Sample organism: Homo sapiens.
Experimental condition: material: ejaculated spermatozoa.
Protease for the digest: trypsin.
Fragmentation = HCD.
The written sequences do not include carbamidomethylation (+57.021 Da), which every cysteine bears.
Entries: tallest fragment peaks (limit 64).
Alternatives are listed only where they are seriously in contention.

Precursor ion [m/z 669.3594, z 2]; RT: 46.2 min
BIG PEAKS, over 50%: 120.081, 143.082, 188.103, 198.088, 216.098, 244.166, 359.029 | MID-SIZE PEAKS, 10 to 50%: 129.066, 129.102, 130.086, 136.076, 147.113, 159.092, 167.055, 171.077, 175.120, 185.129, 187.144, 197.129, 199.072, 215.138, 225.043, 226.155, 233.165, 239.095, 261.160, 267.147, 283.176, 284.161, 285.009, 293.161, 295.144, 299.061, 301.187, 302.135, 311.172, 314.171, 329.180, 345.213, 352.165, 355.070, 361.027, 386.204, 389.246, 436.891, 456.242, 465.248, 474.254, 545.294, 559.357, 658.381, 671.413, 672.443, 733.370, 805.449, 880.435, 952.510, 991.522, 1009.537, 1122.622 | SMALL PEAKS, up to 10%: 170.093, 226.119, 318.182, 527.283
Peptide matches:
1. NTLGFFIAETPK | secure
Modified residues: none; Chemical formula: C63H96N14O18; Monoisotopic mass: 1336.7027 Da; Intensity explained: 68%; Source protein: Potassium channel subfamily U member 1 (KCNU1, A8MYU2); Position in protein: 583-594; Organism: Homo sapiens; Precursor neutral mass: 1336.704 Da
Ions assigned: 147.113 y1, 244.166 y2, 345.213 y3, 474.254 y4, 545.294 y5, 658.381 y6, 805.449 y7, 952.510 y8, 1009.537 y9, 1122.622 y10, 216.098 b2, 329.180 b3, 386.204 b4, 129.102 y1-H2O, 130.086 y1-NH3, 226.155 y2-H2O, 456.242 y4-H2O, 527.283 y5-H2O, 991.522 y9-H2O, 198.088 b2-H2O, 199.072 b2-NH3, 311.172 b3-H2O, 188.103 a2, 301.187 a3, 185.129 int(IA), 187.144 int(TL-CO), 197.129 int(TL-H2O), 215.138 int(TL), 233.165 int(FI-CO), 261.160 int(FI), 267.147 int(FF-CO), 295.144 int(FF), 302.135 int(AET), 314.171 int(IAE), 318.182 int(LGF), 352.165 int(GFF), 465.248 int(LGFF), 120.081 immonium F